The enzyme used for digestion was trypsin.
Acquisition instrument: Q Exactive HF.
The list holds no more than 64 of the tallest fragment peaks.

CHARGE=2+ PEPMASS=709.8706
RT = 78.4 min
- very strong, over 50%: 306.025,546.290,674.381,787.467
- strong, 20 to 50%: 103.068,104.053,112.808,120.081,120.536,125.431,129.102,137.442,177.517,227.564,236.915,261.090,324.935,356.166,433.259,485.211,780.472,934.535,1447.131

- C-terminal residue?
  Arginine (R)

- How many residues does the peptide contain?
  The peptide has 11 residues.

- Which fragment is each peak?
  y4 = 546.29, y5 = 674.38, y6 = 787.47, y7 = 934.54, b3 = 356.17, b4 = 485.21, internal ME = 261.09, immonium M = 104.05, immonium F = 120.08

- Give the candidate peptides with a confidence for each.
  1) [Gln->pyro-Glu]-QIMEFLKELER, 99%

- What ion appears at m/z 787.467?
  m/z 787.467 is assigned as y6, that is, the last 6 residues (LKELER), charge 1+.

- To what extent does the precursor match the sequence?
  Error in ppm: -0.6 (calculated m/z 709.8710).

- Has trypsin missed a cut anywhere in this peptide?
  Number missed: 1, directly after K7.